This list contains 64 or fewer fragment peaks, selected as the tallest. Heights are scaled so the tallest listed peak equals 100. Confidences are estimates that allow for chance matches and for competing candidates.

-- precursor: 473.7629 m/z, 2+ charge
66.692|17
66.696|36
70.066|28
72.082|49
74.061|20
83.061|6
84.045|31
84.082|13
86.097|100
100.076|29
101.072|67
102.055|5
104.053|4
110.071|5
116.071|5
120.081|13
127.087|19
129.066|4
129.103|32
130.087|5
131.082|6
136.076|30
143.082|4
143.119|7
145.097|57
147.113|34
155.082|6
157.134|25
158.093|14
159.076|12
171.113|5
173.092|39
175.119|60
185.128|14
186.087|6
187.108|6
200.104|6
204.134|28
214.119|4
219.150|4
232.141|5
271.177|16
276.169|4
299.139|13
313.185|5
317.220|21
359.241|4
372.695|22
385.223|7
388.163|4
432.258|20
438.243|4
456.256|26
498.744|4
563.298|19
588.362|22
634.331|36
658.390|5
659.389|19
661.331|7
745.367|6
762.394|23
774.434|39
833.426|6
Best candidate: LAQAMGVTR
How sure: highly likely
Modified residues: none; Calculated mass: 945.5066 Da; Backbone bonds with an ion: 7 of 8; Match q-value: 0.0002; Observed mass: 945.511 Da; Residues whose order the peaks leave open: G6-V7
Peaks accounted for:
  175.119 y(1)
  276.169 y(2)
  432.258 y(4)
  563.298 y(5)
  634.331 y(6)
  762.394 y(7)
  833.426 y(8)
  185.128 b(2)
  313.185 b(3)
  158.093 y(1)-NH3
  745.367 y(7)-NH3
  372.695 y(7)-H2O++
  157.134 a(2)
  388.163 internal-QAMG
  72.082 imm V
  74.061 imm T
  84.045 imm Q-NH3
  86.097 imm L/I
  101.072 imm Q
  104.053 imm M

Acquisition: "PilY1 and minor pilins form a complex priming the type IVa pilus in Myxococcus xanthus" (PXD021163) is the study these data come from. Species sampled: Myxococcus xanthus DK 1622. Digestion of the proteins employed trypsin. Recorded on Q Exactive.